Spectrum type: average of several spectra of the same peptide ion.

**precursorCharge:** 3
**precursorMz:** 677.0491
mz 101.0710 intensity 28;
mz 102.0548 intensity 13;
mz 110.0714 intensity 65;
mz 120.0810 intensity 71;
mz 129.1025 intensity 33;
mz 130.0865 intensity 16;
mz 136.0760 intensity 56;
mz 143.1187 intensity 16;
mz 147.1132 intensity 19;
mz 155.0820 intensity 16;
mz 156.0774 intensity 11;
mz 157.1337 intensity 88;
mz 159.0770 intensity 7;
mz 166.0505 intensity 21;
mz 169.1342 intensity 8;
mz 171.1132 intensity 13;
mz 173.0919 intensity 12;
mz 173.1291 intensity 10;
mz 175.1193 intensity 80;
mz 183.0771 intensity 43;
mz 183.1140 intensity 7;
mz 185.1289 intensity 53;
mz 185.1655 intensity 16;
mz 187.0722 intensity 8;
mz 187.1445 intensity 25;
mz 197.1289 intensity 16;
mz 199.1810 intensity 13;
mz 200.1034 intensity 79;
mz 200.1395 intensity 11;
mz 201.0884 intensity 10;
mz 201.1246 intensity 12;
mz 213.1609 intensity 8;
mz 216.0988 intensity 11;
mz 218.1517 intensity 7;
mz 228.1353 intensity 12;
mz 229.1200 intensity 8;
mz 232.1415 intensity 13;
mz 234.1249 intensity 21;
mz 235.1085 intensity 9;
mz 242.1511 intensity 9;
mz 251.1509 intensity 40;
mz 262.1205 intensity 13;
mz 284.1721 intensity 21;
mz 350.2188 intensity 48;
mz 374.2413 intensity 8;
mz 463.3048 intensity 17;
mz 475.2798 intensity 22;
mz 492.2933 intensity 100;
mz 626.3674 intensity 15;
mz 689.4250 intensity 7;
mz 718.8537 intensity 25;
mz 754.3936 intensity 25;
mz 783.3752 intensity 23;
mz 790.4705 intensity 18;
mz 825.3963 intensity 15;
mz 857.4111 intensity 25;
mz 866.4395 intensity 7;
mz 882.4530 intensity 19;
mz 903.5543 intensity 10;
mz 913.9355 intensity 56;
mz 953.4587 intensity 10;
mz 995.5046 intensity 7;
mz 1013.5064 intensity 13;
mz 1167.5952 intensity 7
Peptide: LHVIYGESNILTTITNIK - very strong, 99%
PTMs: none; Chemical formula: C92H153N23O28; Calculated monoisotopic mass: 2028.1255 Da; Taxon: Escherichia coli; Stretches of unproven order: L1-H2, G6-N9, T13-T15, N16-I17
Marked peaks: 147.11: y1, 374.24: y3, 689.43: y6, 790.47: y7, 903.55: y8, 251.15: b2, 350.22: b3, 463.30: b4, 626.37: b5, 1013.51: b9, 129.10: y1-H2O, 130.09: y1-NH3, 995.50: b9-H2O, 102.05: imm E, 110.07: imm H, 136.08: imm Y

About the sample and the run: Organism of origin: Escherichia coli. Which fragmentation method? HCD.